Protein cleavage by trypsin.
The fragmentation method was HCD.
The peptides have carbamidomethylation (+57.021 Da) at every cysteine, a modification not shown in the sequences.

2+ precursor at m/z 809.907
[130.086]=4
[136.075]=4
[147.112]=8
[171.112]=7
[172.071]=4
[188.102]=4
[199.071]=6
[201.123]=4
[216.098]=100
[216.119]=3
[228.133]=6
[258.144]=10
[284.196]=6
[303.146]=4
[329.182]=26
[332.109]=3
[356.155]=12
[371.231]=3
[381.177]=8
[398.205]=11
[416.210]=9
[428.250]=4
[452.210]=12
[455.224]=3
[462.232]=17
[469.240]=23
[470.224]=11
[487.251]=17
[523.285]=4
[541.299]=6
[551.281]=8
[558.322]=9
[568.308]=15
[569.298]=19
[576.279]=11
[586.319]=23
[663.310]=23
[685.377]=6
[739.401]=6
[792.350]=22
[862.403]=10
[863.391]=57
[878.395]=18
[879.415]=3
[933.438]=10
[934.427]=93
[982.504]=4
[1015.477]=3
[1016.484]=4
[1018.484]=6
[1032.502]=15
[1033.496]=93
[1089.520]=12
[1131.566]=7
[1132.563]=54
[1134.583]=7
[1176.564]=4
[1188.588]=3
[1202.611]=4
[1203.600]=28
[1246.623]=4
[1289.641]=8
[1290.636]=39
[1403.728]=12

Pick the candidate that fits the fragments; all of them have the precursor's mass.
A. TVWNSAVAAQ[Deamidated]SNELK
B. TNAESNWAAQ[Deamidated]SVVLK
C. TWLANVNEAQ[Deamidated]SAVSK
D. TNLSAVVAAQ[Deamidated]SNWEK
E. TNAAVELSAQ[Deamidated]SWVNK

TNLSAVVAAQ[Deamidated]SNWEK, candidate D. b and y ions with a match: 2 for A, 3 for B, 3 for C, 17 for D and 3 for E.

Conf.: 99%
Ion assignments:
216.098 → b2
934.427 → y8
1033.496 → y9
863.391 → y7
1132.563 → y10
1290.636 → y12
1203.600 → y11
329.182 → b3
469.240 → b5-H2O
663.310 → y5
586.319 → b6
792.350 → y6
569.298 → b6-NH3
487.251 → b5
462.232 → y3
568.308 → b6-H2O
1403.728 → y13
398.205 → b4-H2O
470.224 → b5-NH3
576.279 → y4
258.144 → y2-H2O
416.210 → b4
558.322 → a6
147.112 → y1
171.112 → internal AV
228.133 → internal NL
199.071 → b2-NH3
739.401 → b8-NH3
130.086 → y1-NH3
201.123 → internal LS
1016.484 → y9-H2O isotope
188.102 → a2
1015.477 → y9-H2O
371.231 → internal LSAV